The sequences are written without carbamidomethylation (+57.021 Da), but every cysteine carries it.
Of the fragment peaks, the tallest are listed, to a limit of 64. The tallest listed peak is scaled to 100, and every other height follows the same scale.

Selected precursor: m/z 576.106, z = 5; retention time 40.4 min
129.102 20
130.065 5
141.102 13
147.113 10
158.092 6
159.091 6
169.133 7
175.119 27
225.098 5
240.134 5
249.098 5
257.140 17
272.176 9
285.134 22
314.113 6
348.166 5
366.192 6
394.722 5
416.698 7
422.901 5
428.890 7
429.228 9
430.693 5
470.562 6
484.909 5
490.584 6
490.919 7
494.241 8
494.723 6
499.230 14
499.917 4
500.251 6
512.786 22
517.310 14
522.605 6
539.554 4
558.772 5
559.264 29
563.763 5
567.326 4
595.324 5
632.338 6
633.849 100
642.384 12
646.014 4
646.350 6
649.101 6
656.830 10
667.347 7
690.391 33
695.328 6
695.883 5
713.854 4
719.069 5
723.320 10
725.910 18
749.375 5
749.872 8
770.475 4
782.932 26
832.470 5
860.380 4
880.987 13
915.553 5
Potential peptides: {"HFVDSHHQKPVNAIIEHVRDGSVVR": 0.99}
Elemental formula: C126H198N42O36 | Explained intensity: 62% | Bond coverage: 16 of 24 | Protein: Staphylococcal nuclease domain-containing protein 1 (SND1, Q7KZF4) | Taxon: Homo sapiens | Observed mass: 2875.494 Da | Residues the ladder does not order: H1-F2, V3-D4, S5-H6, I15-E16, H17-V18, G21-V24
Interpreted peaks:
* 175.119 = y1
* 517.310 = y5
* 632.338 = y6
* 394.722 = y7++
* 512.786 = y9++
* 633.849 = y11++
* 422.901 = y11+++
* 690.391 = y12++
* 725.910 = y13++
* 782.932 = y14++
* 832.470 = y15++
* 880.987 = y16++
* 285.134 = b2
* 499.230 = b4
* 723.320 = b6
* 860.380 = b7
* 430.693 = b7++
* 494.723 = b8++
* 558.772 = b9++
* 656.830 = b11++
* 713.854 = b12++
* 749.375 = b13++
* 499.917 = b13+++
* 158.092 = y1-NH3
* 366.192 = b3-H2O
* 257.140 = a2
* 695.328 = a6
* 225.098 = SH internal
* 500.251 = b13+++ M+1
* 749.872 = b13++ M+1

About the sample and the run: The biological material was derived from Homo sapiens. Experimental condition: clinical group: histologically normal; time: fetal; material: ovary; extract: basic reversed-phase peptide fractionation; method: basic reversed-phase fractionation, LTQ Orbitrap Elite; fraction: 16. Proteins were digested with trypsin. MS2 fragmentation method: HCD.